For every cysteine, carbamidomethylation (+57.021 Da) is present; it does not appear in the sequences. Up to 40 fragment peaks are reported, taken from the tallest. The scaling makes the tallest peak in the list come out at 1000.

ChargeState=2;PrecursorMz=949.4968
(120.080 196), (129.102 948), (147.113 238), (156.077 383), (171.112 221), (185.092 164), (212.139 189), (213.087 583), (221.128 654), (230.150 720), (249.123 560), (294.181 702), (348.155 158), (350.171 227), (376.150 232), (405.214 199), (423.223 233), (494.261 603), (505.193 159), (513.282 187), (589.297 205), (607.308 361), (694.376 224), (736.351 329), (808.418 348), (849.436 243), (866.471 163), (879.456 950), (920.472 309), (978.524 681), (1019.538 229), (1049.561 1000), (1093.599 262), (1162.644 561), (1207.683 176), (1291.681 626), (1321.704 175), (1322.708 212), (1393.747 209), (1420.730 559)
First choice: TFTKEELAVANSIAEFK
Certainty: confident
Modifications: none; Formula: C86H136N20O28; Calculated mass: 1896.9833 Da; Mass error: -2.2 ppm; Explained intensity: 81%; Cleavages seen: 14 of 16; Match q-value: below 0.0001; Order not fixed by the main ion series: T1-F2, S12-I13
What each peak is: 1049.561 y10, 879.456 y8, 129.102 y1-H2O, 230.150 internal-TK, 294.181 y2, 978.524 y9, 221.128 a2, 1291.681 y12, 494.261 y4, 1162.644 y11, 249.123 b2, 1420.730 y13, 607.308 b5, 808.418 y7, 736.351 b6, 920.472 b8, 849.436 b7, 147.113 y1, 423.223 y3, 1019.538 b9, 350.171 b3, 694.376 y6, 171.112 internal-AV, 589.297 b5-H2O, 405.214 y3-H2O, 120.080 immonium F, 212.139 internal-TK-H2O, 348.155 internal-AEF

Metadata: Sample from Prevotella intermedia ATCC 25611 = DSM 20706. Recorded for this sample: strain: ATCC 25611. Protease used: trypsin. Mass spectrometer: Orbitrap Fusion Lumos.